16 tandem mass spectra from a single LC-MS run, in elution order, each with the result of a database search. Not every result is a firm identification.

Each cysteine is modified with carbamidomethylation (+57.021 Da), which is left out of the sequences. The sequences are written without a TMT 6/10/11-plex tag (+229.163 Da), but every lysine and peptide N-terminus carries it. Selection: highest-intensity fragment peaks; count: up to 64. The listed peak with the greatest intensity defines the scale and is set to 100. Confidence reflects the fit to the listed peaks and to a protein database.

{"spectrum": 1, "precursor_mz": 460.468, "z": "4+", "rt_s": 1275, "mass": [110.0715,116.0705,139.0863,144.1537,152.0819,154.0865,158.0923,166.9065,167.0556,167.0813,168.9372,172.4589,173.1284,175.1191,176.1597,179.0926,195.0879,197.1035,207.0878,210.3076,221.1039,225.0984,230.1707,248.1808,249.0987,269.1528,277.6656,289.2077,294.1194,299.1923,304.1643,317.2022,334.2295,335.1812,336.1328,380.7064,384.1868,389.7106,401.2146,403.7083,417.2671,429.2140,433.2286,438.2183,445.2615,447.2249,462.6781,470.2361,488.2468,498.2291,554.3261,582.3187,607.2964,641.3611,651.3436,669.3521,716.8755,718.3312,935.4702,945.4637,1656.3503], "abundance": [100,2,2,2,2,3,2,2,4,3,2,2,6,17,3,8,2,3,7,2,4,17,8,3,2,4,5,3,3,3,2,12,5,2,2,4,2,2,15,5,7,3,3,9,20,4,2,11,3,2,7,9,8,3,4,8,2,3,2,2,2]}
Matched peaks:
y_1 +R	175.1191
y_2 +E	304.1643
y_3 +P	401.2146
b_1 +S	317.2022
b_2 +Q	445.2615
b_3 +H	582.3187
b_4 +S	669.3521
b_4^2	335.1812
b_5^2 +H	403.7083
b_6^2 +S	447.2249
y_1-17	158.0923
y_3-17	384.1868
y_4-98	470.2361
y_5-98	607.2964
y_8-98	935.4702
b_4-18	651.3436
b_6-18^2	438.2183
a_1	289.2077
a_2	417.2671
a_3	554.3261
a_4	641.3611
internal HS-28	197.1035
internal HS-18	207.0878
internal HS	225.0984
immonium H	110.0715
whole tag	230.1707
Best hit: SQHSHSIQHS[Phospho]PER (confidence 0.95); SQHSHS[Phospho]IQHSPER (confidence 0.05)
Too few site-determining ions to place the modification firmly.
PTMs: phosphorylation on S10
Order not fixed by the main ion series: I7-S10

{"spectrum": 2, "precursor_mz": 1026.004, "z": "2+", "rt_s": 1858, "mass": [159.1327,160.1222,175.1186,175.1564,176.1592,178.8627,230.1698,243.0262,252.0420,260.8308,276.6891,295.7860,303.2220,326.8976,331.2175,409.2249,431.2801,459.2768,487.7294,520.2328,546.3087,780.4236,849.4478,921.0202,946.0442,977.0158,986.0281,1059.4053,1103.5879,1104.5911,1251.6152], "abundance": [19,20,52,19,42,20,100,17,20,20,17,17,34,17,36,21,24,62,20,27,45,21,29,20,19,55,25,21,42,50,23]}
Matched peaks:
y_1 +R	175.1186
y_4 +ESE	520.2328
y_7 +PKE	1103.5879
b_1 +T	331.2175
b_2 +Q	459.2768
b_3 +S	546.3087
b_5 +PH	780.4236
b_6-98	849.4478
a_1	303.2220
a_2	431.2801
whole tag	230.1698
y_7 isotope	1104.5911
Best hit: TQSPHS[Phospho]PKEESER via the M+1 peak (confidence 0.99)
PTMs: phosphorylation on S6
Order not fixed by the main ion series: P4-H5, P7-E9, E10-E12

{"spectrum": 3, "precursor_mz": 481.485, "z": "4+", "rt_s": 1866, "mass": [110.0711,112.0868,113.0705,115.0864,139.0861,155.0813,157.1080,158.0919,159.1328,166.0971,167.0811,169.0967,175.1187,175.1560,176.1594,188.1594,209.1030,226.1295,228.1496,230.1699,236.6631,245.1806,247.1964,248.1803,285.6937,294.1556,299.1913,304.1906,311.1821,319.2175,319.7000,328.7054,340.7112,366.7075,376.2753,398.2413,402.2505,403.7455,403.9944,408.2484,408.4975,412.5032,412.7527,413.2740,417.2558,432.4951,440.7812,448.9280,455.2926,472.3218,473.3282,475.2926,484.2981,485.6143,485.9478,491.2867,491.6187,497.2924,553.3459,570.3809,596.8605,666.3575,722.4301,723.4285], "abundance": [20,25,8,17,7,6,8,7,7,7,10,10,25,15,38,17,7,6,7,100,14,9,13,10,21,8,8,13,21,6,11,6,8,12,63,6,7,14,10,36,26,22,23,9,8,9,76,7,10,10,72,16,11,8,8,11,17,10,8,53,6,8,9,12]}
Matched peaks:
y_1 +K	376.2753
y_2 +P	473.3282
y_3 +P	570.3809
y_3^2	285.6937
y_6^2 +PGR	440.7812
y_7-98^2	475.2926
b_2-98	455.2926
b_2-98^2	228.1496
internal PGR	311.1821
immonium R-17	112.0868
whole tag	230.1699
Best hit: S[Phospho]RS[Phospho]RS[Phospho]PGRPPK (confidence 0.98)
PTMs: phosphorylation on S1, phosphorylation on S3 and phosphorylation on S5
Order not fixed by the main ion series: S1-S5, P6-R8

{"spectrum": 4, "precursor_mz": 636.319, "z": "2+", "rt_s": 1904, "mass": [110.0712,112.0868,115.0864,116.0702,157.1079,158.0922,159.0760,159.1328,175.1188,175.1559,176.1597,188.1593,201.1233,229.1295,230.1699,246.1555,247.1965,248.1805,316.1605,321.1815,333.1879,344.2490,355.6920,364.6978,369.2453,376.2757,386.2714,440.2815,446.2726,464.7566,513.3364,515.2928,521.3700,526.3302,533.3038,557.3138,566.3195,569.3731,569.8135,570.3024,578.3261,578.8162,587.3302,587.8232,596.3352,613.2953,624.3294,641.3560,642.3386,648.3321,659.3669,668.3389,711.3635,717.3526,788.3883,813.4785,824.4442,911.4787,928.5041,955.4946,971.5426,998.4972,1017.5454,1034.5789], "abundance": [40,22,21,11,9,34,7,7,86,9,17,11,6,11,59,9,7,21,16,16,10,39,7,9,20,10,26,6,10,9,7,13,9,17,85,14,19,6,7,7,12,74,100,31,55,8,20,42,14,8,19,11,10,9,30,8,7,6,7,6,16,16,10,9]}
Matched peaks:
y_1 +R	175.1188
y_2 +A	246.1555
y_3 +S	333.1879
y_4 +L	446.2726
y_5 +S	533.3038
y_6 +D	648.3321
b_1 +R	386.2714
y_1-18	157.1079
y_1-17	158.0922
y_2-17	229.1295
y_3-17	316.1605
y_5-18	515.2928
y_7-98	717.3526
y_8-98	788.3883
b_2-17	440.2815
b_3-98	526.3302
b_4-98	641.3560
b_4-98^2	321.1815
b_5-98^2	364.6978
b_7-98	928.5041
b_7-98^2	464.7566
prec-98^2	587.3302
internal SA	159.0760
internal SL	201.1233
immonium R-17	112.0868
whole tag	230.1699
Best hit: RAS[Phospho]DSLSAR (confidence 0.98)
PTMs: phosphorylation on S3
Order not fixed by the main ion series: A2-S3

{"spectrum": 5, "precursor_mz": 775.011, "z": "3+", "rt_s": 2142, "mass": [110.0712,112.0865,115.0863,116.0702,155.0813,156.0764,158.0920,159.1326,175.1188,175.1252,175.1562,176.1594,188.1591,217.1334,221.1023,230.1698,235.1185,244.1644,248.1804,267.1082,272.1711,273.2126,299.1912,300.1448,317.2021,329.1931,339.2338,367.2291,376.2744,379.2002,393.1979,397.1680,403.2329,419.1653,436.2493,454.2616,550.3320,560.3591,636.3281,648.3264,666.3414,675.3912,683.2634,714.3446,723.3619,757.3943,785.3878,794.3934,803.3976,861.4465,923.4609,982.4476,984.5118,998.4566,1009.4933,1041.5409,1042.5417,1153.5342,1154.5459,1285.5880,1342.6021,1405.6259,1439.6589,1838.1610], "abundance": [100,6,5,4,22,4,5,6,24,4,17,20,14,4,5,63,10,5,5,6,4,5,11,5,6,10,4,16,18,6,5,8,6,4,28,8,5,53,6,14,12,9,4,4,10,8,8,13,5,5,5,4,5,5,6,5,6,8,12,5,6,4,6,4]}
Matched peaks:
y_1 +R	175.1188
y_6	636.3281
y_7 +S	723.3619
y_8 +A	794.3934
y_10 +SQ	1009.4933
b_1 +H	367.2291
b_2 +S	454.2616
b_4 +PD	666.3414
b_5 +H	803.3976
y_1-17	158.0920
b_2-18	436.2493
b_4-18	648.3264
b_5-18	785.3878
b_5-18^2	393.1979
a_1	339.2338
immonium H	110.0712
immonium R-17	112.0865
whole tag	230.1698
Best hit: HSPDHPGMGS[Phospho]SQASSSSSLR via the M+2 peak (confidence 0.75); HS[Phospho]PDHPGMGSSQASSSSSLR via the M+2 peak (confidence 0.10)
Too few site-determining ions to place the modification firmly.

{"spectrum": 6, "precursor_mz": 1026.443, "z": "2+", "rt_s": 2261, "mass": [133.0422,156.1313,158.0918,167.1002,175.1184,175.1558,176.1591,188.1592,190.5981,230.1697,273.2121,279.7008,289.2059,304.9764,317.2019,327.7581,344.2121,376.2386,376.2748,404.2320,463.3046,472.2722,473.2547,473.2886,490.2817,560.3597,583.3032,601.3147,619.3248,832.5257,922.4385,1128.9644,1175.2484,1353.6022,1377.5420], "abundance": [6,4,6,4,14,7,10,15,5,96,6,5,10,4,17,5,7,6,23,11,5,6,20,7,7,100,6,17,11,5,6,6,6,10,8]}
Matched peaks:
y_1 +K	376.2748
y_2 +S	463.3046
y_3 +P	560.3597
y_6 +CSD	922.4385
y_10	1353.6022
b_1 +S	317.2019
b_2 +S	404.2320
b_3-98	473.2547
b_4-98	601.3147
a_1	289.2059
a_2	376.2386
immonium C(cam)	133.0422
whole tag	230.1697
Best hit: SSS[Phospho]QPSSCCSDPSK (confidence 0.50); SSSQPS[Phospho]SCCSDPSK (confidence 0.25); SSSQPSS[Phospho]CCSDPSK (confidence 0.20)
Too few site-determining ions to place the modification firmly.

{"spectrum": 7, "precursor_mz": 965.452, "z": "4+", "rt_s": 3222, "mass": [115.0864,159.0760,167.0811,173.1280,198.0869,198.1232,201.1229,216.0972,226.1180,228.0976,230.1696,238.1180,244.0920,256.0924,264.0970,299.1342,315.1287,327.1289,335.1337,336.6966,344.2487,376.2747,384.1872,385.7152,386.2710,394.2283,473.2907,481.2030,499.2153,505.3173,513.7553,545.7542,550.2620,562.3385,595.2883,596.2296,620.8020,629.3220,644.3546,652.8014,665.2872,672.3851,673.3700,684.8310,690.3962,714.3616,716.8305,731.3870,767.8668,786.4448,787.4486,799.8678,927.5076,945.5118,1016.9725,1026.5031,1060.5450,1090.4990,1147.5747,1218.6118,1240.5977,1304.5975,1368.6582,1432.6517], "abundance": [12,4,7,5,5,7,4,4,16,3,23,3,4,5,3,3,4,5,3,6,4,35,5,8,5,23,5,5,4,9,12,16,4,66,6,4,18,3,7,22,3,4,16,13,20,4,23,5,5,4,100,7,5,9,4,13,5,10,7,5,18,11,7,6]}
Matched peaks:
y_7^2	595.2883
y_8 +D	1304.5975
y_8^2	652.8014
b_5	787.4486
Best hit: DIIDTPMDFGTVRETLDAGNYDS[Phospho]PLEFCK via the M+1 peak (confidence 0.25); DIIDTPMDFGTVRETLDAGN[Deamidated]YDS[Phospho]PLEFCK (confidence 0.10); MTERCSLWSALSAAACCFYRGSFVQFS[Phospho]K (confidence 0.05)

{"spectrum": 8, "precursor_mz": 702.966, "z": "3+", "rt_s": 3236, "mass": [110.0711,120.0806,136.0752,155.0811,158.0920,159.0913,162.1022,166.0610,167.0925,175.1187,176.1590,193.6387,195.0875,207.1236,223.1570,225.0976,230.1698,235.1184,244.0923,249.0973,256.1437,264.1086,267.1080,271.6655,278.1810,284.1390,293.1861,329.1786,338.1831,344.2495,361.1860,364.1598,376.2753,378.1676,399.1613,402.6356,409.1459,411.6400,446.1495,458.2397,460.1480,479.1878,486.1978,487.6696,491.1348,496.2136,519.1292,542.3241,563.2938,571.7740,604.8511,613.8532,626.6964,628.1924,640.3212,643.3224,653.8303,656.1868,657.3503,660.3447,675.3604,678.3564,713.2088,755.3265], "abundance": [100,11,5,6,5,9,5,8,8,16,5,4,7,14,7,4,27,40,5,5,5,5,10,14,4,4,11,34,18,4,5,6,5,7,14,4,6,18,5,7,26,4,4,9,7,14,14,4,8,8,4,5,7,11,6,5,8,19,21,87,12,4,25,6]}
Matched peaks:
y_3 +HEN	399.1613
y_4 +P	496.2136
b_1^2 +R	193.6387
b_4 +SS[Phospho]D	755.3265
b_4^2	378.1676
y_2-18	244.0923
y_4-17	479.1878
b_3-98	542.3241
b_3-98^2	271.6655
b_4-98	657.3503
b_4-98^2	329.1786
internal PHE	364.1598
internal DPWS	486.1978
immonium H	110.0711
immonium F	120.0806
immonium W	159.0913
whole tag	230.1698
Best hit: RSS[Phospho]DPWSNSHFPHEN via the M+1 peak (confidence 0.25); RS[Phospho]SDPWSNSHFPHEN via the M+1 peak (confidence 0.05)
Too few site-determining ions to place the modification firmly.

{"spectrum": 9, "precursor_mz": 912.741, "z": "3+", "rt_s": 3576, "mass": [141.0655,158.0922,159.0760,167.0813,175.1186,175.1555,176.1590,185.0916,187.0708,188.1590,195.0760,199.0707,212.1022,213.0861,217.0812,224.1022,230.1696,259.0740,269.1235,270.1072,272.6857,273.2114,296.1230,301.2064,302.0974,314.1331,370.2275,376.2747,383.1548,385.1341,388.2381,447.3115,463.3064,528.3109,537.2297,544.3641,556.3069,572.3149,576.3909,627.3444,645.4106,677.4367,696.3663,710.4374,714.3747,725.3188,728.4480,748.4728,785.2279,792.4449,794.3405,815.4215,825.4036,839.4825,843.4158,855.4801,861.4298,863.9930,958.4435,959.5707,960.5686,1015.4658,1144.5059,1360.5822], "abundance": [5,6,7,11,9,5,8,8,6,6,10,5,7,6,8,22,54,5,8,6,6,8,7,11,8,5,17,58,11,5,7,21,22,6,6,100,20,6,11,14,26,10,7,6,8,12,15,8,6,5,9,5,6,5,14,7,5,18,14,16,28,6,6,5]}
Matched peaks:
y_1 +K	376.2747
y_2 +A	447.3115
y_3 +P	544.3641
y_3^2	272.6857
y_4 +T	645.4106
y_5 +M[Oxidation]	792.4449
b_1 +A	301.2064
b_4 +S[Phospho]WA	725.3188
y_5-64	728.4480
b_2-98	370.2275
b_3-98	556.3069
b_4-98	627.3444
b_5-98	714.3747
b_5-18	794.3405
b_6-98	843.4158
a_1	273.2114
internal AS-18	141.0655
internal AS	159.0760
internal GE	187.0708
internal SE-18	199.0707
internal SE	217.0812
whole tag	230.1696
Best hit: AS[Phospho]WASENGETDAEGTQM[Oxidation]TPAK via the M+1 peak (confidence 0.70); ASWASEN[Deamidated]GET[Phospho]DAEGTQM[Oxidation]TPAK (confidence 0.30)

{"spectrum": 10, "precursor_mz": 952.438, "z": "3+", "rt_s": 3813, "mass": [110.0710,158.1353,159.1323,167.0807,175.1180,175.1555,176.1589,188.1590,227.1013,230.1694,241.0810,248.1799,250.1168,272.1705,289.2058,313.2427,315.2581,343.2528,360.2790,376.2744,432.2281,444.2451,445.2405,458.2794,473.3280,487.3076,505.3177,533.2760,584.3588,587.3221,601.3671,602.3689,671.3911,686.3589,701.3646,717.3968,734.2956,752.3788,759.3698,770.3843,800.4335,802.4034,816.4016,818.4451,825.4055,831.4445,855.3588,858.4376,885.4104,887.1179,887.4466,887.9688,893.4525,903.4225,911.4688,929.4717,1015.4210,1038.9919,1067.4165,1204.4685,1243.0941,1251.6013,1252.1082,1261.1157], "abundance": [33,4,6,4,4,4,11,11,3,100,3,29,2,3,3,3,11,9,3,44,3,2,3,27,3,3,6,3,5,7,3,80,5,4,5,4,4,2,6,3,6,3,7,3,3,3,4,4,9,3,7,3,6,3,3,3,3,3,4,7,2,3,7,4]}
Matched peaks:
y_1 +R	175.1180
b_2 +SD	432.2281
b_3 +T	533.2760
b_5 +PE	759.3698
b_6 +V	858.4376
b_13^2	800.4335
a_1	289.2058
immonium H	110.0710
whole tag	230.1694
Best hit: SDTPEVHPPLPISQS[Phospho]PENESNDR via the M+1 peak (confidence 0.40)

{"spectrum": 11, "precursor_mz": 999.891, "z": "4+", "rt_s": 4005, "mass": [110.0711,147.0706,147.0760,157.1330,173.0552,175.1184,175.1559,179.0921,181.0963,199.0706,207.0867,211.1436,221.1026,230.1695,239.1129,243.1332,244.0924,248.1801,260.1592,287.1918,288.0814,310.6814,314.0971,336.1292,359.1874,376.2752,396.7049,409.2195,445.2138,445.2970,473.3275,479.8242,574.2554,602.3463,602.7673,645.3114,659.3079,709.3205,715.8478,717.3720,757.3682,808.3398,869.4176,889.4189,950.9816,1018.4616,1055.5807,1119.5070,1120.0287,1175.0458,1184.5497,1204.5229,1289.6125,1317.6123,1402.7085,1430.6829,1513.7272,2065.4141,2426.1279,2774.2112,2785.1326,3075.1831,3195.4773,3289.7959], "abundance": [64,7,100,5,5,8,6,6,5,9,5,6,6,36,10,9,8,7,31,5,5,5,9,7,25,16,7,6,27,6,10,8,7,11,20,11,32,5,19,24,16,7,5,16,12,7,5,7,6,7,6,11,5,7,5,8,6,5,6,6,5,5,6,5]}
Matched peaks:
y_1 +Q	147.0760
y_2 +L	260.1592
b_3 +TRD	602.3463
b_4 +D	717.3720
b_4^2	359.1874
b_6 +GD	889.4189
b_6^2	445.2138
b_7 +E	1018.4616
b_8^2 +E	574.2554
b_9 +G	1204.5229
b_9^2	602.7673
b_10 +L	1317.6123
b_10^2	659.3079
b_11 +L	1430.6829
b_11^2	715.8478
y_2-17	243.1332
b_5-17	757.3682
b_12-98	1513.7272
b_14-98^2	869.4176
b_18-98^2	1119.5070
a_10	1289.6125
internal DG	173.0552
internal QD	244.0924
internal DDG	288.0814
immonium H	110.0711
whole tag	230.1695
Best hit: TRDDGDEEGLLT[Phospho]HSEEELEHS[Phospho]QDT[Phospho]DADDGALQ (confidence 0.70); TRDDGDEEGLLT[Phospho]HS[Phospho]EEELEHS[Phospho]QDTDADDGALQ (confidence 0.05); TRDDGDEEGLLTHS[Phospho]EEELEHS[Phospho]QDT[Phospho]DADDGALQ (confidence 0.05)
Too few site-determining ions to place the modification firmly.

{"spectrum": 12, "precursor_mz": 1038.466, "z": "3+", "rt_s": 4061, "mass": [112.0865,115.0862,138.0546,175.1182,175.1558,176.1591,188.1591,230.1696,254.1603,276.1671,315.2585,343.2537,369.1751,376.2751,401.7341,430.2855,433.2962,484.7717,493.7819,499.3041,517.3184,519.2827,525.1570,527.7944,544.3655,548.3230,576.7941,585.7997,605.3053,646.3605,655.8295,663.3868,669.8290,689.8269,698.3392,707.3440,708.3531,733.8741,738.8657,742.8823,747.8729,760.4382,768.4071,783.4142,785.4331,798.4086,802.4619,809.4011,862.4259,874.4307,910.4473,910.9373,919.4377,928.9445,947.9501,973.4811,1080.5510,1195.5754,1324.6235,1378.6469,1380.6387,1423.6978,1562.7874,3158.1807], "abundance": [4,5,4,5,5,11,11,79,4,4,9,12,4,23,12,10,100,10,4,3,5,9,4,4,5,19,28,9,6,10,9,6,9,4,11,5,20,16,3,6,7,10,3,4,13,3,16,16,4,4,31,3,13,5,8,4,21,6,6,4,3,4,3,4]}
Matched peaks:
y_1 +K	376.2751
y_2 +G	433.2962
y_3 +N[Deamidated]	548.3230
y_4 +C	708.3531
b_1 +L	343.2537
b_2 +S	430.2855
b_3 +S	517.3184
b_4 +E	646.3605
b_5 +R	802.4619
b_5^2	401.7341
b_3-18	499.3041
b_5-17	785.4331
b_7-18^2	484.7717
b_9-18^2	585.7997
b_12-18^2	707.3440
a_1	315.2585
immonium R-17	112.0865
whole tag	230.1696
Best hit: LSSERPSSDGEGVVENGIT[Phospho]T[Phospho]CN[Deamidated]GK via the M+1 peak (confidence 0.90)
PTMs: phosphorylation on T19, phosphorylation on T20 and deamidation on N22
Order not fixed by the main ion series: P6-T20

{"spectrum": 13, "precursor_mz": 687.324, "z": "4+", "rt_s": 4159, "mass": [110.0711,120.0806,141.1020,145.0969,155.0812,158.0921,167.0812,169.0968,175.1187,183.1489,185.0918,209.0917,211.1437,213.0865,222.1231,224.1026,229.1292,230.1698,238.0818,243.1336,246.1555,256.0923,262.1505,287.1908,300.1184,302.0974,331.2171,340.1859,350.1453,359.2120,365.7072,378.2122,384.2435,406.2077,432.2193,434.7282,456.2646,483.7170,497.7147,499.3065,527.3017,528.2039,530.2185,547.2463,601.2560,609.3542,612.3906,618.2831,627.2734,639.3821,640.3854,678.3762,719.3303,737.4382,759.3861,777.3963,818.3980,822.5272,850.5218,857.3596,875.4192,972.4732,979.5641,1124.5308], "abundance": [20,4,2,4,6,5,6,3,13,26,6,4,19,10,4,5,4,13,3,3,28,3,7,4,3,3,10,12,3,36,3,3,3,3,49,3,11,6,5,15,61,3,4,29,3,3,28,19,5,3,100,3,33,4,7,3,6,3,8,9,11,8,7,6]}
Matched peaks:
y_1 +R	175.1187
y_2 +A	246.1555
y_4 +GE	432.2193
y_5 +N[Deamidated]	547.2463
y_6 +A	618.2831
b_1 +E	359.2120
b_2 +P	456.2646
b_3 +A	527.3017
b_4 +L	640.3854
b_5 +P	737.4382
b_6 +L	850.5218
b_7 +E	979.5641
y_1-17	158.0921
y_2-17	229.1292
y_5-17	530.2185
y_6-17	601.2560
a_1	331.2171
a_3	499.3065
a_4	612.3906
a_6	822.5272
internal PA-28	141.1020
internal PG	155.0812
internal SP-18	167.0812
internal PA	169.0968
internal LP-28	183.1489
internal SP	185.0918
internal LP	211.1437
internal PD	213.0865
internal LE	243.1336
internal PDS	300.1184
internal N[Deamidated]GE	302.0974
internal PLE	340.1859
internal PDSGGN	528.2039
whole tag	230.1698
Best hit: EPALPLEPDSGGNTSPGVT[Phospho]AN[Deamidated]GEAR (confidence 0.90)
PTMs: phosphorylation on T19 and deamidation on N21
Order not fixed by the main ion series: P8-T19, G22-E23

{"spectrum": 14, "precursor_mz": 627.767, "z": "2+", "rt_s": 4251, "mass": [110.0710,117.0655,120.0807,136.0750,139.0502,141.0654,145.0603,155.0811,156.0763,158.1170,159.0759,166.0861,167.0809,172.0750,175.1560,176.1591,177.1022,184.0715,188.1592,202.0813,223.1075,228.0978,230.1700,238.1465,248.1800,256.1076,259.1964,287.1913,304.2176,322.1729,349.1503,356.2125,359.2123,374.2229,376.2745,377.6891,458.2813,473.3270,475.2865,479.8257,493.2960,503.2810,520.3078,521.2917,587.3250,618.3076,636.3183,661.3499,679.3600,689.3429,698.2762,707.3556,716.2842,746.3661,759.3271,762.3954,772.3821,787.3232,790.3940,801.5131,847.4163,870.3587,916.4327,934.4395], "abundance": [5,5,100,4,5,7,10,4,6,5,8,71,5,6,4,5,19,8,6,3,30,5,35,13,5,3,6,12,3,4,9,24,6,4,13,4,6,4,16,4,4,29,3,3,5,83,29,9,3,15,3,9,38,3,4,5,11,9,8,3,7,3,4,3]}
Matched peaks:
y_1 +F	166.0861
y_2 +G	223.1075
b_1 +G	287.1913
b_4 +S[Phospho]FD	716.2842
b_5 +A	787.3232
y_4-18	349.1503
b_2-98	356.2125
b_3-98	503.2810
b_4-98	618.3076
b_4-18	698.2762
b_5-98	689.3429
b_6-98	790.3940
b_6-18	870.3587
b_7-98	847.4163
b_8-98	934.4395
a_1	259.1964
a_5	759.3271
internal GS-28	117.0655
internal TG-18	141.0654
internal GS	145.0603
internal TG	159.0759
internal GSG-18	184.0715
internal GSG	202.0813
immonium F	120.0807
whole tag	230.1700
Best hit: GS[Phospho]FDATGSGF (confidence 0.95)
PTMs: phosphorylation on S2
Order not fixed by the main ion series: S2-D4, T6-S8

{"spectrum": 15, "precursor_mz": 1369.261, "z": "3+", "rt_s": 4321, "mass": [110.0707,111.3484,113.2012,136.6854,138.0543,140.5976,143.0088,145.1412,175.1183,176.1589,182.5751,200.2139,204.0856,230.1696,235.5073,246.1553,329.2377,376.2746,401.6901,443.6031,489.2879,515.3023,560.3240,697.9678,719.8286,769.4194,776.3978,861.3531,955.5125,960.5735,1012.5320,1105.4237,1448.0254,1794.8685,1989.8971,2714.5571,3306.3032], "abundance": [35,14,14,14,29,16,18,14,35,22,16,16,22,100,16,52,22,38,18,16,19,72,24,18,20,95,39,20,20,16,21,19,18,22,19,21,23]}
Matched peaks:
y_1 +R	175.1183
y_2 +A	246.1553
y_7	769.4194
y_9 +SV	955.5125
y_10 +G	1012.5320
b_1 +V	329.2377
b_3 +AD	515.3023
b_6 +SSS	776.3978
immonium H	110.0707
whole tag	230.1696
Best hit: VADSSSFDEDSSDALS[Phospho]PEQPASHES[Phospho]QGSVPSPLEAR via the M+1 peak (confidence 0.10); VADSSSFDEDS[Phospho]SDALS[Phospho]PEQPASHESQGSVPSPLEAR via the M+1 peak (confidence 0.05); VADSSSFDEDSSDALS[Phospho]PEQPAS[Phospho]HESQGSVPSPLEAR via the M+1 peak (confidence 0.05); VADSSSFDEDSS[Phospho]DALS[Phospho]PEQPASHESQGSVPSPLEAR via the M+1 peak (confidence 0.05)
Too few site-determining ions to place the modification firmly.

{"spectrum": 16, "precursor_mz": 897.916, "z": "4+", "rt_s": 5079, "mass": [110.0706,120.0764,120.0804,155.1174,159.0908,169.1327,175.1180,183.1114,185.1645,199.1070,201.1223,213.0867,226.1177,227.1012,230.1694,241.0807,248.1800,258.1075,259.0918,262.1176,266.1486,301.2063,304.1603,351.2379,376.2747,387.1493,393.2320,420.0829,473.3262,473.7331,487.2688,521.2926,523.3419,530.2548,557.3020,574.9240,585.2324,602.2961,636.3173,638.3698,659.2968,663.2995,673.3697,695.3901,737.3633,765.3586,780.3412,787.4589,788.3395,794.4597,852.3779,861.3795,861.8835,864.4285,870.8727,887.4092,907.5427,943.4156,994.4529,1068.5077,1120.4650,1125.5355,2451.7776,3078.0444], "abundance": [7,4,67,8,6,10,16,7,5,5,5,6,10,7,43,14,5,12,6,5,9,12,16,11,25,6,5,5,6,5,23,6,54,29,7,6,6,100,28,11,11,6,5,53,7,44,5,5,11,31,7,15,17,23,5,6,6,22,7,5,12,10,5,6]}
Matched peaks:
y_1 +K	376.2747
y_2 +F	523.3419
y_3 +D	638.3698
y_4 +G	695.3901
y_5 +V	794.4597
y_6 +I	907.5427
b_1 +A	301.2063
b_3 +AD	487.2688
b_4 +D	602.2961
b_7 +PEN[Deamidated]	943.4156
internal SI-18	183.1114
internal PE-28	199.1070
internal SI	201.1223
internal DP	213.0867
internal PE	227.1012
internal EE-18	241.0807
internal QE	258.1075
internal EE	259.0918
internal QEE	387.1493
immonium H	110.0706
immonium F	120.0804
whole tag	230.1694
Best hit: AADDPEN[Deamidated]GERES[Phospho]HT[Phospho]PVSIQEEIVGDFK (confidence 0.85)
PTMs: deamidation on N7, phosphorylation on S12 and phosphorylation on T14
Order not fixed by the main ion series: A2-D3, P5-N7, G8-E21

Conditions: Origin (species): Homo sapiens. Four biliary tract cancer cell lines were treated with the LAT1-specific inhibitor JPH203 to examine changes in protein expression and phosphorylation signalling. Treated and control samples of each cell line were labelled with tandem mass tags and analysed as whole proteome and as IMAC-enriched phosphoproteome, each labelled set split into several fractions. The peptides come from proteins digested with trypsin. Measured on Q Exactive.